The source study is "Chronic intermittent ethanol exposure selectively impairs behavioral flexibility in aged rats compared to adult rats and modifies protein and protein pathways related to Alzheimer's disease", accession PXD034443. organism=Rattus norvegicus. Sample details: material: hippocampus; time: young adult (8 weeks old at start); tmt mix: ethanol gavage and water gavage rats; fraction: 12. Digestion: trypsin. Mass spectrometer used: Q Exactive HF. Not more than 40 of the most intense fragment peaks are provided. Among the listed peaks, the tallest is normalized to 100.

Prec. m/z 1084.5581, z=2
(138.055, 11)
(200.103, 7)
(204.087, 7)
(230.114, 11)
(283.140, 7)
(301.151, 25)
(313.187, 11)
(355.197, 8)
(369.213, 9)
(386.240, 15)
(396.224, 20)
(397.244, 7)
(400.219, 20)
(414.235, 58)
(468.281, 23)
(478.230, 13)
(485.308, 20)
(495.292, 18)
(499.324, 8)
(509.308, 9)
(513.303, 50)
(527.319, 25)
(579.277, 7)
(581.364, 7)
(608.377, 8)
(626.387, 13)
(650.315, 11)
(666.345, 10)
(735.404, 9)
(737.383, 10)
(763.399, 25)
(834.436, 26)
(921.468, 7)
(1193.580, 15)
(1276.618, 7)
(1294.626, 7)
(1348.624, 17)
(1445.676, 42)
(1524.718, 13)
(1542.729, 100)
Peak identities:
y14	1348.624
y15 +P	1445.676
y16 +P	1542.729
b5	400.219
b6 +L	513.303
b7 +I	626.387
y16-H2O	1524.718
b6-H2O	495.292
b7-H2O	608.377
a6	485.308
int. GAA	200.103
int. TGA	230.114
int. TGAA	301.151
int. GAAL	313.187
int. PPPGE	478.230
int. PPPGET	579.277
ID: VTGAALIPPPGETALASSGQTTE
Posterior probability: 0.60
Close rivals: none of these 0.40